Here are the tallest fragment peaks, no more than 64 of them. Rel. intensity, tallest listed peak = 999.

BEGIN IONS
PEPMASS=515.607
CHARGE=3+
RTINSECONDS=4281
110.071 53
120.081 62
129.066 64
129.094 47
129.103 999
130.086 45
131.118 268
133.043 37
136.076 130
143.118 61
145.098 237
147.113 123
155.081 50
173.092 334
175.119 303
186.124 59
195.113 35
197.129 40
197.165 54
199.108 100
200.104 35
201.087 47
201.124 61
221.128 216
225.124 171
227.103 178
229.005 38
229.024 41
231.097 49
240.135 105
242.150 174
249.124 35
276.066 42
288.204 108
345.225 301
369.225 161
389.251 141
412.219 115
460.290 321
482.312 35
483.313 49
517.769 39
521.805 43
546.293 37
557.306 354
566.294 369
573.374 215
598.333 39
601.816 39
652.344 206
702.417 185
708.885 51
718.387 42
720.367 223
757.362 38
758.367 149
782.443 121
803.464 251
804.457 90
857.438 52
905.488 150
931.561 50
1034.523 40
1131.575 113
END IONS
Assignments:
  175.119 y1 +R
  288.204 y2 +I
  345.225 y3 +G
  557.306 y5 +PD
  720.367 y6 +Y
  905.488 y8 +GK
  1034.523 y9 +E
  517.769 y9 2+
  1131.575 y10 +P
  566.294 y10 2+
  601.816 y11 2+ +A
  652.344 y12 2+ +T
  242.150 b2 +LQ
  225.124 b2-NH3
  412.219 internal-PEGK
  136.076 Imm-Y
Assignment: LQTAPEGKYPDGIR
ID confidence: 0.99
Elemental formula: C68H109N19O22 | Calculated mass: 1543.7995 Da | Bond coverage: 10 of 13 | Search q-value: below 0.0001 | Precursor neutral mass: 1543.799 Da

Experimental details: The sample was taken from Caenorhabditis elegans. Young adult worms sonicated in PTS buffer; biotinylated proteins enriched on streptavidin agarose; reduced, alkylated, trypsin digested, detergent removed, C18 desalted. Sample details: material: whole animals, neuronal proteins labelled by TurboID; genotype: pan-neuronal pkc-1(A160E) gain of function; pan-neuronal TurboID; time: young adult; extract: streptavidin-enriched proteins, total peptides. The protease used was trypsin. The spectra come from Q Exactive HF, and fragmentation was by HCD.